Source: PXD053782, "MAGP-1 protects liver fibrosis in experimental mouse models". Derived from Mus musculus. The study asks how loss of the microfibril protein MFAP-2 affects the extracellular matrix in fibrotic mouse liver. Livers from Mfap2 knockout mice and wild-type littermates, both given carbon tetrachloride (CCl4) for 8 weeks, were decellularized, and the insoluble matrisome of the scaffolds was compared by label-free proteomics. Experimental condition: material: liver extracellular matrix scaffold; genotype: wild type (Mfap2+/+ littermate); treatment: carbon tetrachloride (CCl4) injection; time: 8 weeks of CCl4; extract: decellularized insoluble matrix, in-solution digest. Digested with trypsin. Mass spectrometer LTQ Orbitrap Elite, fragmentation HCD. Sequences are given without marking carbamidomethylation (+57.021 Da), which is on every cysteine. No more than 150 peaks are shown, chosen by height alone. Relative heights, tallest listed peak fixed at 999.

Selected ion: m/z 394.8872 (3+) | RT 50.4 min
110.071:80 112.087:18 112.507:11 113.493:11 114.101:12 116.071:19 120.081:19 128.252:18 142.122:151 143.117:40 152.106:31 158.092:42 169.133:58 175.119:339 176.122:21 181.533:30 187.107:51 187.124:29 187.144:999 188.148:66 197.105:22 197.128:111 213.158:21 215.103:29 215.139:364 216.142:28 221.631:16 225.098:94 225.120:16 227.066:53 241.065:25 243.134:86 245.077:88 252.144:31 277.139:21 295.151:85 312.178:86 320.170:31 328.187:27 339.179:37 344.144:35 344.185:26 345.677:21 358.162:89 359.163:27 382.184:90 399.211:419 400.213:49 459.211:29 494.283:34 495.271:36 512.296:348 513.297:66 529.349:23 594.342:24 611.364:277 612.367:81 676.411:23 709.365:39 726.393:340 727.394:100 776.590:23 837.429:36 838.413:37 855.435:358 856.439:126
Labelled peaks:
110.07,immonium H
112.09,immonium R-NH3
158.09,y1-NH3
175.12,y1
176.12,y1 M+1
187.11,int. DV-CO
187.14,a2
188.15,a2 M+1
197.11,int. SH-CO
197.13,b2-H2O
215.10,int. DV
215.14,b2
216.14,b2 M+1
225.10,int. SH
227.07,int. ED-H2O
243.13,int. LE
245.08,int. ED
295.15,y2-NH3
312.18,y2
328.19,int. DVI
344.14,int. EDV
344.19,int. TLE
358.16,int. LED
359.16,int. LED M+1
382.18,y3-NH3
399.21,y3
400.21,y3 M+1
459.21,int. TLED
494.28,y4-H2O
495.27,y4-NH3
512.30,y4
513.30,y4 M+1
594.34,y5-NH3
611.36,y5
612.37,y5 M+1
709.37,y6-NH3
726.39,y6
727.39,y6 M+1
837.43,y7-H2O
838.41,y7-NH3
855.44,y7
856.44,y7 M+1
Best candidate: ITLEDVISHR
Confidence in the match: high, 99%
Alternatives: none found
Modifications: none; Formula: C51H87N15O17; Theoretical neutral mass: 1181.6404 Da; Error: -0.6 ppm; Taxon: Mus musculus; Residues the ladder does not order: I1-T2